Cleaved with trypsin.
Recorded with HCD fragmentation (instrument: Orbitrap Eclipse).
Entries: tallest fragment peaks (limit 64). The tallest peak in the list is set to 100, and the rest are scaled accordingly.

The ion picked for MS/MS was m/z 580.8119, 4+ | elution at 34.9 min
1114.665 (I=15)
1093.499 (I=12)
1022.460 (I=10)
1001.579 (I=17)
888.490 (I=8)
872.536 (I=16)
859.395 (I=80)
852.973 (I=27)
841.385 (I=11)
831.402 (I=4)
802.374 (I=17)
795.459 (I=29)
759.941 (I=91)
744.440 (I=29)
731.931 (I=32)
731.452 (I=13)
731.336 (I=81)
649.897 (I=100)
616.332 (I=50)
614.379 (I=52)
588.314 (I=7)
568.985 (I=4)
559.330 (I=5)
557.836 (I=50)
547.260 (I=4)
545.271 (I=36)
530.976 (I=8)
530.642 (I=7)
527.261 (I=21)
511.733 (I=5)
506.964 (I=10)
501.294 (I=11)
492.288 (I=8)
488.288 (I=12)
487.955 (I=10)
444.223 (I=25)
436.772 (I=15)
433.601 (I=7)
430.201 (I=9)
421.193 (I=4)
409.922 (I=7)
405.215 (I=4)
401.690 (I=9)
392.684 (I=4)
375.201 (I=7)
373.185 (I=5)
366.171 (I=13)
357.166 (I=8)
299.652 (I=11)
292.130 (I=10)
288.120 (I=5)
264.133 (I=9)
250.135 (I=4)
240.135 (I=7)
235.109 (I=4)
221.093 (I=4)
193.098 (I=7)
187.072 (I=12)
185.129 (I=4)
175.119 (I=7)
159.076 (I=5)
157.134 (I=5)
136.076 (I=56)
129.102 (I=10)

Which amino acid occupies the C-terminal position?
R, arginine.

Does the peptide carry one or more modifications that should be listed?
No, none to report.

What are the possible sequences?
RESATADAGYAILEKKGALAER (99%)

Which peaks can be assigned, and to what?
immonium Y (136.076) | int AI-CO (157.134) | int SA (159.076) | y1 (175.119) | int AI (185.129) | int AD (187.072) | int GY-CO (193.098) | int GY (221.093) | int YA (235.109) | b5-H2O++ (264.133) | int ESA (288.120) | int AGY (292.130) | b6-H2O++ (299.652) | b7-H2O++ (357.166) | b7++ (366.171) | b3 (373.185) | y3 (375.201) | b8-H2O++ (392.684) | b8++ (401.690) | int GYAI (405.215) | y11+++ (409.922) | b9-H2O++ (421.193) | b9++ (430.201) | y12+++ (433.601) | y8++ (436.772) | b4 (444.223) | y13+++ (487.955) | y4 (488.288) | y9-H2O++ (492.288) | y9++ (501.294) | y14+++ (506.964) | b10++ (511.733) | b5-H2O (527.261) | y15+++ (530.642) | y15+++ isotope (530.976) | b5 (545.271) | y10++ (557.836) | y16+++ (568.985) | y11++ (614.379) | y12++ (649.897) | b7 (731.336) | y7 (744.440) | y14++ (759.941) | y15++ (795.459) | b8 (802.374) | a9 (831.402) | b9-H2O (841.385) | y16++ (852.973) | b9 (859.395) | y8 (872.536) | y17++ (888.490) | y9 (1001.579) | b10 (1022.460) | b11 (1093.499) | y10 (1114.665)

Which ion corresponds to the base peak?
The signal at m/z 649.897 is annotated y12++: the last 12 residues (AILEKKGALAER), charge 2+.

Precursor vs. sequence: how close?
The calculated m/z equals 580.8118; accordingly, the error equals +0.1 ppm.

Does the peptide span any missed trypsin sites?
3 left uncut: after R1, K15 and K16.

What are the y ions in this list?
y1, y3, y4, y7, y8, y9, y10, y11, y12, y13, y14, y15, y16 and y17.